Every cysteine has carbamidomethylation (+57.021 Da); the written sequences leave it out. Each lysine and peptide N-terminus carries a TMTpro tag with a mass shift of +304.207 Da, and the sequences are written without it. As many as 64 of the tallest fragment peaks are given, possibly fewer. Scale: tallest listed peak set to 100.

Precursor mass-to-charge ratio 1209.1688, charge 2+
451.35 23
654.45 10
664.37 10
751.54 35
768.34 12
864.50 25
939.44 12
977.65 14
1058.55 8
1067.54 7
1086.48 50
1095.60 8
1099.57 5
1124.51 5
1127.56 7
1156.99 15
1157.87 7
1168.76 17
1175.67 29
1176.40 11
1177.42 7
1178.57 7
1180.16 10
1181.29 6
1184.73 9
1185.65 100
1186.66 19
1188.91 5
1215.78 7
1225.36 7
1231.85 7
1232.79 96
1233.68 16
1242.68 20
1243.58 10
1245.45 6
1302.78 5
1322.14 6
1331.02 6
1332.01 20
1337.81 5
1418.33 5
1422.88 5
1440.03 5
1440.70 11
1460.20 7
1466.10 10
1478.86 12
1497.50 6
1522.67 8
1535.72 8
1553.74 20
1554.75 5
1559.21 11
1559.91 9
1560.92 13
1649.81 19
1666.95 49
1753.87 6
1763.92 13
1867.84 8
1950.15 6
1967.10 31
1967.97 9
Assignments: 451.35 y1 | 664.37 y3 | 751.54 y4 | 864.50 y5 | 977.65 y6 | 1175.67 y8 | 1232.79 y9 | 1332.01 y10 | 1478.86 y11 | 1763.92 y14 | 654.45 b3 | 768.34 b4 | 939.44 b6 | 1086.48 b7 | 1185.65 b8 | 1242.68 b9 | 1440.70 b11 | 1553.74 b12 | 1666.95 b13 | 1753.87 b14 | 1867.84 b15 | 1967.10 b16 | 1215.78 y9-NH3 | 1535.72 b12-H2O | 1058.55 a7 | 1649.81 b13-NH3 or y13 | 1186.66 b8 isotope | 1233.68 y9 isotope | 1243.58 b9 isotope | 1554.75 b12 isotope | 1967.97 b16 isotope
Likeliest peptide: GYENGNFVGPTIISNVK
P(correct): 99%
Mods: only the fixed ones
Elemental formula: C97[13C]14H175N23[15N]4O32
Share of listed intensity explained: 74%
Bonds covered: 12 of 16
Protein: Methylmalonate-semialdehyde/malonate-semialdehyde dehydrogenase [acylating], mitochondrial (Aldh6a1, Q9EQ20)
Position in protein: 392-408
Protein's organism: Mus musculus
Precursor neutral mass: 2416.323 Da

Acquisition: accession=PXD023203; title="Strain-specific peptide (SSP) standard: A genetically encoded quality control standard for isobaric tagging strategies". Sample: Mus musculus. Sample conditions: material: liver; mixed channels: liver from 8 mouse strains (129S1/SvImJ, A/J, C57BL/6J, CAST/EiJ, NOD/ShiLtJ, NZO/HlLtJ, PWK/PhJ, WSB/EiJ). The digestion used trypsin. Spectra from Orbitrap Eclipse, fragmentation method CID. Fragment m/z values are accurate only to about 0.5.